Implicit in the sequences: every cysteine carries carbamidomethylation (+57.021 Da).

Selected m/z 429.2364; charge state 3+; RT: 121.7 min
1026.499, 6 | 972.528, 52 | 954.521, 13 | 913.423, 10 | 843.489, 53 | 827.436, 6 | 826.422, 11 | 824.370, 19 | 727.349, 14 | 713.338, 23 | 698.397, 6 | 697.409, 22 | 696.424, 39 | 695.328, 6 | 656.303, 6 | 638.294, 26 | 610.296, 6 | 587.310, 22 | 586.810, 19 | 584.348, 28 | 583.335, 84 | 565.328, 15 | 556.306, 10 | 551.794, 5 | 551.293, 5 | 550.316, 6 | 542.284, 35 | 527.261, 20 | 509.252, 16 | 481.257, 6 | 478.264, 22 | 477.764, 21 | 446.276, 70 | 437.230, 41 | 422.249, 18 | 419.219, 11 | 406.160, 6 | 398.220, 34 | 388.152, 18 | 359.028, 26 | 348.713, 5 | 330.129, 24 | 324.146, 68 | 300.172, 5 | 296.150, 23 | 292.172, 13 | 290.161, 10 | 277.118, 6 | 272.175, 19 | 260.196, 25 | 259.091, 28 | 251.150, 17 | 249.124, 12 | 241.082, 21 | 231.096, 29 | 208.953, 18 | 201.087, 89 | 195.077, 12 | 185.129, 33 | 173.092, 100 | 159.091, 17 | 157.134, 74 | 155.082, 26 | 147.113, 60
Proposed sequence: LAEEFLHWLK (99%)
PTMs: none
Chemical formula: C63H92N14O15
Precursor error: +0.6 ppm
Matched intensity: 80%
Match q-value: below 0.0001
Organism: Bdellovibrio bacteriovorus
Precursor neutral mass: 1284.687 Da
Labelled peaks: 147.113 = y1; 260.196 = y2; 446.276 = y3; 583.335 = y4; 292.172 = y4²⁺; 696.424 = y5; 348.713 = y5²⁺; 843.489 = y6; 422.249 = y6²⁺; 972.528 = y7; 551.293 = y8²⁺; 586.810 = y9²⁺; 185.129 = b2; 1026.499 = b8; 565.328 = y4-H2O; 954.521 = y7-H2O; 477.764 = y7-H2O²⁺; 542.284 = y8-H2O²⁺; 157.134 = a2; 173.092 = internal AE-CO; 201.087 = internal AE; 231.096 = internal EE-CO; 241.082 = internal EE-H2O; 249.124 = internal EF-CO; 251.150 = internal LH; 259.091 = internal EE; 272.175 = internal WL-CO; 277.118 = internal EF; 296.150 = internal HW-CO; 300.172 = internal WL; 324.146 = internal HW; 330.129 = internal AEE; 388.152 = internal EEF-H2O; 398.220 = internal FLH; 406.160 = internal EEF; 437.230 = internal LHW; 527.261 = internal EFLH; 550.316 = internal LHWL; 159.091 = immonium W; 478.264 = y7-H2O²⁺ isotope; 551.794 = y8²⁺ isotope; 587.310 = y9²⁺ isotope

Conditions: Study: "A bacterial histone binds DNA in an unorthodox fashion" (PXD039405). The sample: organism: Bdellovibrio bacteriovorus; material: cells; extract: whole cell extract; method: Q Exactive, HCD, 120 min gradient. The protease used was trypsin. Fragmentation by HCD.